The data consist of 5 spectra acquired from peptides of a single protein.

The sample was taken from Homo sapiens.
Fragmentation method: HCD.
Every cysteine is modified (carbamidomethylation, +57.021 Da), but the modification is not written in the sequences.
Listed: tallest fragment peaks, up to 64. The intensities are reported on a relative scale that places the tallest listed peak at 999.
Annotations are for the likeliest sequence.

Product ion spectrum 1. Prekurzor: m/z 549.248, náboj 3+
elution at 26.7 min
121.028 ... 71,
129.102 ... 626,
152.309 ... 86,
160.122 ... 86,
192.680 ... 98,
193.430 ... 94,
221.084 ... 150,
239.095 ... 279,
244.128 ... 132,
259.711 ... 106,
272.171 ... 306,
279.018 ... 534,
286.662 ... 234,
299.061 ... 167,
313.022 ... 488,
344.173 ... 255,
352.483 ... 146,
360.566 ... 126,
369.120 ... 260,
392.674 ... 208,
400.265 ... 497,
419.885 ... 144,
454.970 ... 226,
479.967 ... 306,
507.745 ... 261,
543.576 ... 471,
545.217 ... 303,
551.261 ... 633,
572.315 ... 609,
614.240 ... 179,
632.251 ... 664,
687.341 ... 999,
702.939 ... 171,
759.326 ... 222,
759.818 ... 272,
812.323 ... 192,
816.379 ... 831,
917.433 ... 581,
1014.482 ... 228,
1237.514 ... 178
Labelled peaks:
ion	m/z
y2 +PR	272.171
y3 +K	400.265
y5 +GD	572.315
y5(2+)	286.662
y6 +D	687.341
y6(2+)	344.173
y7 +E	816.379
y8 +T	917.433
y9 +P	1014.482
y9(2+)	507.745
y10(2+) +S	551.261
y14(2+)	759.326
b2 +KD	244.128
b5 +DAD	545.217
b6 +S	632.251
b6-18	614.240
precursor-17(3+)	543.576
Interpretation: KDDADSPTEDGDKPR (99%)

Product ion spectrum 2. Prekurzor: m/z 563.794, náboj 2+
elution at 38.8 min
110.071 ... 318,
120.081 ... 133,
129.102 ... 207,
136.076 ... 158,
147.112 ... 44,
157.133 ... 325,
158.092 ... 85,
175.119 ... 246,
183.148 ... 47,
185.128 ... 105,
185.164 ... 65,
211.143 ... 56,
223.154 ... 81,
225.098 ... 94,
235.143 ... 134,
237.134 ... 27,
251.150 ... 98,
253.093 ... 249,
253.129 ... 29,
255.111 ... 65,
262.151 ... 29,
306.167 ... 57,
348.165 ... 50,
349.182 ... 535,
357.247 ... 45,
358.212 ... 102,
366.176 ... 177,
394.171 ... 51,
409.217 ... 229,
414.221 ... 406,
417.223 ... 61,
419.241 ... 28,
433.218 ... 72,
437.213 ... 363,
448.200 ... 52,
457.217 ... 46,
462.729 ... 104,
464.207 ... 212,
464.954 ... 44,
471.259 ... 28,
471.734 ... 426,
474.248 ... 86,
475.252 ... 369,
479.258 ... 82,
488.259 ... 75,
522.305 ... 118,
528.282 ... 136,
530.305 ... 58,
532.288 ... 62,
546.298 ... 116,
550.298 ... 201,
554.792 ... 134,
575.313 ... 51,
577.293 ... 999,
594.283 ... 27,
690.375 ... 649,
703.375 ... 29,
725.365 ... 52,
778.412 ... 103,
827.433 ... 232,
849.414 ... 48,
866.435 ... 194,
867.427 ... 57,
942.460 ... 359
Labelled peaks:
ion	m/z
y1 +R	175.119
y2 +S	262.151
y3 +S	349.182
y4 +D	464.207
y5 +L	577.293
y6 +I	690.375
y7 +H	827.433
y7(2+)	414.221
y8 +D	942.460
y8(2+)	471.734
y9(2+) +I	528.282
b2 +AI	185.128
b4 +DH	437.213
b5 +I	550.298
b7 +LD	778.412
b8(2+) +S	433.218
y1-17	158.092
y8-18(2+)	462.729
b5-18	532.288
a2	157.133
a4	409.217
a5	522.305
precursor-18(2+)	554.792
HI-28 internal	223.154
DH-28 internal	225.098
HI internal	251.150
DH internal	253.093
IDH internal	366.176
IDHI internal	479.258
imm(H)	110.071
Interpretation: AIDHILDSSR (99%)

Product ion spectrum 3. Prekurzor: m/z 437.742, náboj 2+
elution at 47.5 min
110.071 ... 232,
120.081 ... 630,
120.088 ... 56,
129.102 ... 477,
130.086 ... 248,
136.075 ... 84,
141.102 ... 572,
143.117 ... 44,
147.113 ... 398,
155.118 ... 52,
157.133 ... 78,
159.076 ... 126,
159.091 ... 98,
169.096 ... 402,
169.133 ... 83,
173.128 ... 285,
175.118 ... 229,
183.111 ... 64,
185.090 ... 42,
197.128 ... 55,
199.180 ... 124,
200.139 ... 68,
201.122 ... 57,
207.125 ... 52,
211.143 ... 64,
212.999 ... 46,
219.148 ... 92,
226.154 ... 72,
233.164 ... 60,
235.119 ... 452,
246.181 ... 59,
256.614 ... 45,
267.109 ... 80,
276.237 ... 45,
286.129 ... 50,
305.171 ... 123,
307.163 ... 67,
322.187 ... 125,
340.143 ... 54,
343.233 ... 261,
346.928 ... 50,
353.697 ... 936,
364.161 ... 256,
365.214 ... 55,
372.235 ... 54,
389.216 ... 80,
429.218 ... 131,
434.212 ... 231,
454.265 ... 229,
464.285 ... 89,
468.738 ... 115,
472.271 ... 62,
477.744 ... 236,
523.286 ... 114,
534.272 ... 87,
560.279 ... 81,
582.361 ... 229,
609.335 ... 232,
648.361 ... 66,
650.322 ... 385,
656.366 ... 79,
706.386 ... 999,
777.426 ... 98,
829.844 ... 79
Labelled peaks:
ion	m/z
y1 +K	147.113
y2 +V	246.181
y3 +P	343.233
y4 +E	472.271
y5 +H	609.335
y5(2+)	305.171
y6 +P	706.386
y6(2+)	353.697
y7 +A	777.426
y7(2+)	389.216
b2 +PA	169.096
y1-18	129.102
y1-17	130.086
y4-18	454.265
a2	141.102
PV-28 internal	169.133
PV internal	197.128
PH-28 internal	207.125
PH internal	235.119
HE internal	267.109
PHE internal	364.161
PHEPV internal	560.279
imm(H)	110.071
Interpretation: PAPHEPVK (99%)

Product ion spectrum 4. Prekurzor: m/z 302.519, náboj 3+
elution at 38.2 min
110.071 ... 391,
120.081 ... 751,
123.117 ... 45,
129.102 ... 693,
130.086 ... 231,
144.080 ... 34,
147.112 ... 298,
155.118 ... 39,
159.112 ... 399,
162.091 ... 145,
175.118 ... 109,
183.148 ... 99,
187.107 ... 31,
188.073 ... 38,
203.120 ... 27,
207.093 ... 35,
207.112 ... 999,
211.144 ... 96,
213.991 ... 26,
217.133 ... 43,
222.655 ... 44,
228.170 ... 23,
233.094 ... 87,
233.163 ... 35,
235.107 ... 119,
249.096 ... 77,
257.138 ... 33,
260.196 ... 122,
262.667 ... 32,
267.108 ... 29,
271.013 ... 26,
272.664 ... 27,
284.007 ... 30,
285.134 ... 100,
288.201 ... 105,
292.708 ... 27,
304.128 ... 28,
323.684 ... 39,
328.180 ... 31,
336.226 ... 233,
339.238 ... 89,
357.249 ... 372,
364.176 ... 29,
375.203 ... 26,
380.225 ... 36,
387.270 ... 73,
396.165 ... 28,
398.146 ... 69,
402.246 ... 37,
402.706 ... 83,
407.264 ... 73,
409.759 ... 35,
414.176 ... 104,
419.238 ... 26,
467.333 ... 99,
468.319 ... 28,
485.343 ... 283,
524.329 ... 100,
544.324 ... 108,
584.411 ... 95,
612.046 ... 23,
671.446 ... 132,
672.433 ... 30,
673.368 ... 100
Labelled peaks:
ion	m/z
y1 +K	147.112
y2 +L	260.196
y3 +P	357.249
y4 +K	485.343
y5 +V	584.411
y5(2+)	292.708
y6 +S	671.446
y6(2+)	336.226
y7(2+) +F	409.759
b2 +SF	235.107
b6(2+)	323.684
b7(2+) +L	380.225
y1-18	129.102
y1-17	130.086
y3-18	339.238
y4-18	467.333
y4-17	468.319
b3-18	304.128
a2	207.112
SV-28 internal	159.112
PL-28 internal	183.148
SV internal	187.107
PL internal	211.144
VK internal	228.170
imm(F)	120.081
Interpretation: SFSVKPLK (99%)

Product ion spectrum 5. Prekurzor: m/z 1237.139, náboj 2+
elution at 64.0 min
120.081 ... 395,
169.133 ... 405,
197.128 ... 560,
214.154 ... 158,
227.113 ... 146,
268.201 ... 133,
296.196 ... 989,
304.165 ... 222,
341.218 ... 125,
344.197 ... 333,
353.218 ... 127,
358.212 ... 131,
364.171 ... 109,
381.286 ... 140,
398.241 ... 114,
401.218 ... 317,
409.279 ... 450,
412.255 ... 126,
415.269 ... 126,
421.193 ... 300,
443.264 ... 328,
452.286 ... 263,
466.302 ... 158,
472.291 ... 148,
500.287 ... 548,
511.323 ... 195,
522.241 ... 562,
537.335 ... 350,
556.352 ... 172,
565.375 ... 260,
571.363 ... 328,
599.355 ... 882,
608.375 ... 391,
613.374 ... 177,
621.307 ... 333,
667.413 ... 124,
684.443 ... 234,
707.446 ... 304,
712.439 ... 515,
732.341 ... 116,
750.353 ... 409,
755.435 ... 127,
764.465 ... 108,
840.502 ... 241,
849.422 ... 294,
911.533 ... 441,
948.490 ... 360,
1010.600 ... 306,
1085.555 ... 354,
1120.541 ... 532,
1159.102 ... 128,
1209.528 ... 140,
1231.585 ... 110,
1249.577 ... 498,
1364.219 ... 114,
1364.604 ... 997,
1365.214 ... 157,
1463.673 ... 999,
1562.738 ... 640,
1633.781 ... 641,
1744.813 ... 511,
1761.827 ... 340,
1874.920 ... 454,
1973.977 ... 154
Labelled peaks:
ion	m/z
y2 +AH	227.113
y3 +H	364.171
y4 +G	421.193
y5 +T	522.241
y6 +V	621.307
y7 +E	750.353
y8 +V	849.422
y9 +V	948.490
y11 +GD	1120.541
y12 +E	1249.577
y13 +D	1364.604
y14 +V	1463.673
y14(2+)	732.341
y15 +V	1562.738
y16 +A	1633.781
y17 +Q	1761.827
y18 +I	1874.920
y19 +V	1973.977
y21(2+) +PV	1085.555
y22(2+) +F	1159.102
b3 +GVF	304.165
b4 +P	401.218
b5 +V	500.287
b6 +V	599.355
b7 +I	712.439
b8 +Q	840.502
b9 +A	911.533
b10 +V	1010.600
y17-17	1744.813
a5	472.291
a6	571.363
a7	684.443
PV-28 internal	169.133
PV internal	197.128
PVV internal	296.196
VIQ internal	341.218
VFP internal	344.197
QAVV internal	398.241
PVVI internal	409.279
VIQA internal	412.255
VFPV internal	443.264
PVVIQ internal	537.335
PVVIQA internal	608.375
imm(F)	120.081
Interpretation: GVFPVVIQAVVDEGDVVEVTGHAH (99%)

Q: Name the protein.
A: E3 ubiquitin-protein ligase MGRN1 (MGRN1, O60291).

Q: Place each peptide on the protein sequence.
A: PAPHEPVK (75-82), KDDADSPTEDGDKPR (101-115), GVFPVVIQAVVDEGDVVEVTGHAH (195-218), SFSVKPLK (231-238), AIDHILDSSR (432-441).

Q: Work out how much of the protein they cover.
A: 65 of 552 amino acid residues (12%).